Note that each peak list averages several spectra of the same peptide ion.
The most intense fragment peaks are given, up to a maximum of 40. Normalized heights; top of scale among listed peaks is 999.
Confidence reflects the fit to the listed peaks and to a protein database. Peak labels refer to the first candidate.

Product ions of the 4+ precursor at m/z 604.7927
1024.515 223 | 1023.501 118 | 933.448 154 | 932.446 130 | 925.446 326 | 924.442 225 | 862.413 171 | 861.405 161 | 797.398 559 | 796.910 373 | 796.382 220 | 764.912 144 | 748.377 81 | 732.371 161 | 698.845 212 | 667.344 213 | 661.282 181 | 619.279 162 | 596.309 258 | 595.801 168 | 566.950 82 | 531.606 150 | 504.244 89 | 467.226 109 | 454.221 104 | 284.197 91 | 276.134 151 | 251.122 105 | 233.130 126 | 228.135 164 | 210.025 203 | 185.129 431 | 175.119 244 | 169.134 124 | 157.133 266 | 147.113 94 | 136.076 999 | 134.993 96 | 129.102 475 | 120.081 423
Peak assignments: 147.113: y(1) +K | 698.845: y(11)++ | 748.377: y(12)++ +V | 796.910: y(13)++ +P | 531.606: y(13)+++ | 661.282: b(6) | 764.912: y(13)-CH4SO++ | 129.102: a(2) | 120.081: imm(F) | 136.076: imm(Y)
Suggested sequence: VGDEPYYPVNDNKNM(+15.99)ELFKK
Confidence: strong
Molecular formula: C108H162N26O35S; Bonds covered: 5 of 19; From protein: UDP-galactopyranose mutase (glf, P37747); Protein's organism: Escherichia coli; Order taken from the database: V1-Y6, N10-K19

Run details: Species: Escherichia coli. Method used for fragmentation: HCD.